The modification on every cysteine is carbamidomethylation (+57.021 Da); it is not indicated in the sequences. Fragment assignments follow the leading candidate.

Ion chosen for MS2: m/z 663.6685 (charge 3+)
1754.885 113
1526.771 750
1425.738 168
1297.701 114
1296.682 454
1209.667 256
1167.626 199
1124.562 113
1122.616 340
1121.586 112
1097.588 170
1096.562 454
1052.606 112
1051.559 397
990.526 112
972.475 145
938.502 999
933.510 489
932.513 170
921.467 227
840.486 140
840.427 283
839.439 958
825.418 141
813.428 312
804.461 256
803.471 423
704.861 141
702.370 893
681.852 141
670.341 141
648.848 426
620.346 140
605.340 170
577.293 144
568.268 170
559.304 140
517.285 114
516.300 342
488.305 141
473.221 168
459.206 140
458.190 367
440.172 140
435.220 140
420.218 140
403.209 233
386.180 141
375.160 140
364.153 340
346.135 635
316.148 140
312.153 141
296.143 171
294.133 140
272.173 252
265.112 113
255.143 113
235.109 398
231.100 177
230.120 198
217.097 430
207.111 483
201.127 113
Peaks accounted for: 272.173 is y2 | 403.209 is y3 | 516.300 is y4 | 702.370 is y5 | 839.439 is y6 | 420.218 is y6++ | 938.502 is y7 | 1122.616 is y9 | 1209.667 is y10 | 605.340 is y10++ | 1296.682 is y11 | 648.848 is y11++ | 1425.738 is y12 | 1526.771 is y13 | 813.428 is y14++ | 1754.885 is y15 | 921.467 is y16++ | 235.109 is b2 | 364.153 is b3 | 255.143 is y2-NH3 | 386.180 is y3-NH3 | 704.861 is y12-NH3++ | 217.097 is b2-H2O | 346.135 is b3-H2O | 207.111 is a2 | 231.100 is int(TE) | 316.148 is int(SEV) | 459.206 is int(EVTE) | 568.268 is int(HWIM)
Best hit: FSEVTESSAIVHWIMPR
Certainty: high
Formula: C90H137N23O26S | Monoisotopic mass: 1987.9826 Da | Error: +0.5 ppm | Backbone bonds with an ion: 14 of 16 | Precursor neutral mass: 1987.984 Da

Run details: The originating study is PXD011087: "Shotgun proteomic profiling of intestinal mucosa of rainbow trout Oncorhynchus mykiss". The sample analysed here came from Oncorhynchus mykiss. Posterior intestinal mucosa scraped, pooled from 3 fish, lysed in urea/thiourea/CHAPS buffer, FASP digestion with trypsin/Lys-C, iRT peptides spiked; microflow C18 LC on TripleTOF 5600+, information-dependent acquisition (Top-40) for library, SWATH for quantification. Experimental condition: material: posterior intestinal mucosa; treatment: mock exposure (sterile tryptic soya broth); time: 3 days post exposure; extract: FASP tryptic digest. The proteins were cleaved with trypsin. Mass spectrometer used: TripleTOF 5600.